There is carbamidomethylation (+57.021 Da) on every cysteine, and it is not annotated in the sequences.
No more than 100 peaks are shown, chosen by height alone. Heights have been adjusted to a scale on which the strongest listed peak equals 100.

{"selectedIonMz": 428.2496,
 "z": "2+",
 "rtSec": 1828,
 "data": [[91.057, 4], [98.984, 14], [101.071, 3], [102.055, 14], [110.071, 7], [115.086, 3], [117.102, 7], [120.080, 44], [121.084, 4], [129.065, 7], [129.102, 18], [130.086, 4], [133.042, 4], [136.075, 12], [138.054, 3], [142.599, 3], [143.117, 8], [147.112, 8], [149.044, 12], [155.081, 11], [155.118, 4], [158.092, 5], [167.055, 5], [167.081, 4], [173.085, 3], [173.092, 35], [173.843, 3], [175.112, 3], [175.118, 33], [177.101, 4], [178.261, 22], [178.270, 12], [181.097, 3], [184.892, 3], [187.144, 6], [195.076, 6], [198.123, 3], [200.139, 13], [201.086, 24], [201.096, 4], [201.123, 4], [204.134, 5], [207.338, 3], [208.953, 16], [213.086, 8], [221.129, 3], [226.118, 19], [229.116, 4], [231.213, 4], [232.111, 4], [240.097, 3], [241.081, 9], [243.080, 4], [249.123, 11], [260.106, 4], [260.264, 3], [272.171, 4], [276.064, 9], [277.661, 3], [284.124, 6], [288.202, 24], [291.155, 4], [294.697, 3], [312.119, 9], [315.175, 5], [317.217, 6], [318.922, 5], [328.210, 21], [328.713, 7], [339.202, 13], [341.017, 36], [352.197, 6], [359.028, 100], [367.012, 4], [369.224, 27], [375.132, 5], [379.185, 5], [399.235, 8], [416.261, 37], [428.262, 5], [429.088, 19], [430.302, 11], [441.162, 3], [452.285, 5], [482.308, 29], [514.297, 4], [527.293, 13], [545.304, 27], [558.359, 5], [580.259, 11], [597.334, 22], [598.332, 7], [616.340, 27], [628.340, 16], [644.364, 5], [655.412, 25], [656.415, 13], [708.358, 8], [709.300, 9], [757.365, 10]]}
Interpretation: AEPQILGK
Assignment confidence: 0.90
Modified residues: none
Formula: C38H66N10O12
Calculated monoisotopic mass: 854.4862 Da
Precursor mass error: -1.8 ppm
Protein: G protein regulated inducer of neurite outgrowth 1 (GPRIN1, A0A096NAL5)
Location: 185-192
Precursor neutral mass: 854.485 Da
Matched peaks: 101.071 [imm. Q] | 102.055 [imm. E] | 129.102 [y1-H2O] | 130.086 [y1-NH3] | 147.112 [y1] | 173.092 [a2] | 201.086 [b2] | 204.134 [y2] | 317.217 [y3] | 328.210 [y6^2+] | 328.713 [y6^2+ iso1] | 430.302 [y4] | 558.359 [y5] | 655.412 [y6] | 656.415 [y6 iso1]

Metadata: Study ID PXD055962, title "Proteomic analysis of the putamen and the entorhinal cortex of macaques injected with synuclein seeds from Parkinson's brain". Recorded for this sample: organism: Papio (baboon). Protease used: trypsin. Which instrument and fragmentation? Orbitrap Fusion Lumos and HCD.